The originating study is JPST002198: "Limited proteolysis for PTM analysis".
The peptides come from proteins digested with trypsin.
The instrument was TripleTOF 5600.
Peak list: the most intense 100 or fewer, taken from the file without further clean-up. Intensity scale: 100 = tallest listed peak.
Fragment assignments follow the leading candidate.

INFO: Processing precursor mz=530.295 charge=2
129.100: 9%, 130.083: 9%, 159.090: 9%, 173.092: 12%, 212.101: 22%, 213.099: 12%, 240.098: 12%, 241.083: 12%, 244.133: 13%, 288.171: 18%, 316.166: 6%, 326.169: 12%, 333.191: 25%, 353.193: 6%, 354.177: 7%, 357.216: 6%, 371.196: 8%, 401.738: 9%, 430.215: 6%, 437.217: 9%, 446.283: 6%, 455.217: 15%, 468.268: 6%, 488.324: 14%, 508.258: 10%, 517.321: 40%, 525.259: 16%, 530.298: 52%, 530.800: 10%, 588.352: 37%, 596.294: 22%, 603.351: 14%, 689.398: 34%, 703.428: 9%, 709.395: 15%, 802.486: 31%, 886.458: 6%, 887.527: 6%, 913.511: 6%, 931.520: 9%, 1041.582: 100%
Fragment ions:
* 333.191 = y2+ +WK
* 446.283 = y3+ +L
* 517.321 = y4+ +A
* 588.352 = y5+ +A
* 689.398 = y6+ +T
* 802.486 = y7+ +I
* 401.738 = y7++
* 931.520 = y8+ +E
* 371.196 = b3+ +QEI
* 316.166 = y2-NH3+
* 913.511 = y8-H2O+
* 240.098 = b2-H2O+
* 241.083 = b2-NH3+
* 455.217 = b4-NH3+
* 525.259 = b5-H2O+
* 596.294 = b6-H2O+
* 709.395 = b7-H2O+
* 530.298 = precursor++
* 173.092 = int. TA
* 357.216 = int. ITAA
* 159.090 = W immonium
* 530.800 = precursor++ isotope
Best hit: QEITAALWK
Probability: 99%
Mods: none
Elemental formula: C49H78N12O14
Monoisotopic mass: 1058.5760 Da
Intensity explained: 58%
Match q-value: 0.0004
From protein: S-adenosylmethionine decarboxylase proenzyme (speD, P0A7F7)
Location: 242-250
Species: Escherichia coli